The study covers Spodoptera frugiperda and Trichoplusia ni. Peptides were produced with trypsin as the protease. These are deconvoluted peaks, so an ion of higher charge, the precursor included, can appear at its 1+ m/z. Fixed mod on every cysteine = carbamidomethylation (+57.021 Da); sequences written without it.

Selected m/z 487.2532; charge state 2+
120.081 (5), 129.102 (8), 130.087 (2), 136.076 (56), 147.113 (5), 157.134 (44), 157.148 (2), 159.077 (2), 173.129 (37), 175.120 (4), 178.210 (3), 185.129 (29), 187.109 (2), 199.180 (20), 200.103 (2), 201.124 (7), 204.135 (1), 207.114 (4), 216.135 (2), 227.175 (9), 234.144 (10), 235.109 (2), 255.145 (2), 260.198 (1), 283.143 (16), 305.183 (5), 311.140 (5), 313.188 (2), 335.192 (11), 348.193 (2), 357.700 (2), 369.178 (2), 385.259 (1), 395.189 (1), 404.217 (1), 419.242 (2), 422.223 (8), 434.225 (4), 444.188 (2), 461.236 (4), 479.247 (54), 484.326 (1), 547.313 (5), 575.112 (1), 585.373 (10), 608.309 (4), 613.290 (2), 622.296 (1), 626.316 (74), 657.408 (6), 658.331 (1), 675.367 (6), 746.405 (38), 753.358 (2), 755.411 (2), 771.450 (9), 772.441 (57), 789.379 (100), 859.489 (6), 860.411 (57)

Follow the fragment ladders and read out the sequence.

The precursor sits at m/z 487.2532 with charge 2+, so the neutral mass is 972.492 Da.

y series (read from the C-terminus; start 19.018, water plus a proton):
y1 147.113: +128.095 = K
y2 234.144: +87.031 = S
y3 335.192: +101.048 = T
y4 422.223: +87.031 = S
y5 479.247: +57.024 = G
y6 626.316: +147.069 = F
y7 789.379: +163.063 = Y
y8 860.411: +71.032 = A
From the final y ion to the full peptide (MH+): 113.09 = L/I

Series: b; read from: N-terminus; start: a proton (1.007):
b2 185.129: +184.122 = perhaps A + L/I (order unknown)
b3 348.193: +163.064 = Y

Peptide matched to the spectrum: LAYFGSTSK, computed mass 972.492 Da. Telling L from I takes more than these masses.

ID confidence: almost certain
Annotation: 120.081 Imm-F | 129.102 y(1)-H2O | 130.087 y(1)-NH3 | 136.076 Imm-Y | 147.113 y(1) | 157.134 a(2) | 185.129 b(2) | 207.114 int(AY-CO) | 216.135 y(2)-H2O | 234.144 y(2) | 235.109 int(AY) | 283.143 int(YF-CO) | 311.140 int(YF) | 335.192 y(3) | 348.193 b(3) | 395.189 y(7)++ | 404.217 y(4)-H2O | 422.223 y(4) | 461.236 y(5)-H2O | 479.247 y(5) | 608.309 y(6)-H2O | 626.316 y(6) | 789.379 y(7) | 860.411 y(8)